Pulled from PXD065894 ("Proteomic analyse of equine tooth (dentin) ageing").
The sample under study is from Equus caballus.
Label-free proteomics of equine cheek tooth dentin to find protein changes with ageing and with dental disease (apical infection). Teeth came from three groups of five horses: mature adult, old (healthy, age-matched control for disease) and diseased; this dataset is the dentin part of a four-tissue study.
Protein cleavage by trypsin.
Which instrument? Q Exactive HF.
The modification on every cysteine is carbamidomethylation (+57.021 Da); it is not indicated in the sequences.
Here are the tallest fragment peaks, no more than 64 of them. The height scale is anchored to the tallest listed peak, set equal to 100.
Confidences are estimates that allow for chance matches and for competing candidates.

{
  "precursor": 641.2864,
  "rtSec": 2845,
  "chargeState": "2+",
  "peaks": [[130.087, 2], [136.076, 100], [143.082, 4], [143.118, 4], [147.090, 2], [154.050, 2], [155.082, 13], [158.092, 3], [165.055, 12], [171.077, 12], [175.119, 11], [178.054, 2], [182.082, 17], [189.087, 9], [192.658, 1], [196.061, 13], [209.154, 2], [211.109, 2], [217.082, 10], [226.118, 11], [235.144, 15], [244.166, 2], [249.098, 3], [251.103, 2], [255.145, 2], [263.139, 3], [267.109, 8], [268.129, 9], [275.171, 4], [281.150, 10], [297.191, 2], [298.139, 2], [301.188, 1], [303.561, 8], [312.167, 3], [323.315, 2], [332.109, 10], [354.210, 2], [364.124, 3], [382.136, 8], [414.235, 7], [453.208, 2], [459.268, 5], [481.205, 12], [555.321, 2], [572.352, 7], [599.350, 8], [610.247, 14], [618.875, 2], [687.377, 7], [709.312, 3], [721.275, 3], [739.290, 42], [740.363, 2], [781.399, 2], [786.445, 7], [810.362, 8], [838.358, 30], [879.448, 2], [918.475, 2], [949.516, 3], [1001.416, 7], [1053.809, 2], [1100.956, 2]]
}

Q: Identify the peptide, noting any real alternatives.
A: HEDVEEVYVY (0.99)

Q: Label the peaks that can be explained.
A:
- 136.076: imm Y
- 739.290: b6
- 838.358: b7
- 182.082: y1
- 610.247: b5
- 481.205: b4
- 281.150: y2
- 382.136: b3
- 267.109: b2
- 810.362: a7
- 1001.416: b8
- 263.139: y2-H2O
- 249.098: b2-H2O
- 721.275: b6-H2O
- 364.124: b3-H2O
- 453.208: a4

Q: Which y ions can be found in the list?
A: y1 and y2.

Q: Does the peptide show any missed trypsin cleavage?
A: There are none.

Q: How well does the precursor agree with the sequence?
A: Computed m/z 641.2853, giving +1.7 ppm error.

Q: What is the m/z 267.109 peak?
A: m/z 267.109: b2, the first 2 residues (HE), charge 1+.